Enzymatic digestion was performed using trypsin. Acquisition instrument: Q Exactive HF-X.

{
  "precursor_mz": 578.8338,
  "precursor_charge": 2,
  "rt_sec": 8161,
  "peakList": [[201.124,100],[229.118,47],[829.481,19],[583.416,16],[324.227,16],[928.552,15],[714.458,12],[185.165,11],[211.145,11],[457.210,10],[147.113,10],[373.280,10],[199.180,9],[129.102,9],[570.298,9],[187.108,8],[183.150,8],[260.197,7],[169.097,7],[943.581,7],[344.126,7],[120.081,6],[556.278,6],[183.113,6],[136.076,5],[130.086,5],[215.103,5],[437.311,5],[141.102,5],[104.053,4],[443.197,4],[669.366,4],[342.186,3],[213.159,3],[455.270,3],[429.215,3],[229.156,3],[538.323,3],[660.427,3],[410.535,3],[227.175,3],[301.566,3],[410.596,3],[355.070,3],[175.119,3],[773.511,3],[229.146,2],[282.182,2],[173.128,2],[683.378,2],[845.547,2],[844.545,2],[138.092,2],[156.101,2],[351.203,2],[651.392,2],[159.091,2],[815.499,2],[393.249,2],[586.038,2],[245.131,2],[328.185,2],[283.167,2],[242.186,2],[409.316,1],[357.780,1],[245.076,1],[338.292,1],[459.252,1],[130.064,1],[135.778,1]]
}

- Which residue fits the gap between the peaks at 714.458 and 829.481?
  The gap comes to 115.023. The residue that fits is aspartate (D), residue mass 115.027.

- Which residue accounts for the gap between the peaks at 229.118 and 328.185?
  Measured gap 99.067 versus residue mass 99.068: a match to valine (V).

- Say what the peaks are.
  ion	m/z
y1 +K	147.11
y2 +I	260.20
y3 +L	373.28
y5 +PI	583.42
y6 +M	714.46
y7 +D	829.48
y8 +V	928.55
b2 +DL	229.12
b3 +V	328.19
y1-H2O	129.10
y1-NH3	130.09
y2-H2O	242.19
a2	201.12
internal-PI-CO	183.15
internal-LV-CO	185.17
internal-VD-CO	187.11
internal-IL-CO	199.18
internal-PI	211.15
internal-LV	213.16
internal-VD	215.10
internal-IL	227.18
internal-PIL	324.23
internal-MPI	342.19
internal-DMP	344.13
internal-PILI	437.31
internal-VDMP	443.20
internal-MPIL	455.27
internal-DMPI	457.21
Imm-M	104.05

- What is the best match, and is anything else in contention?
  DLVDMPILIK, probability 99%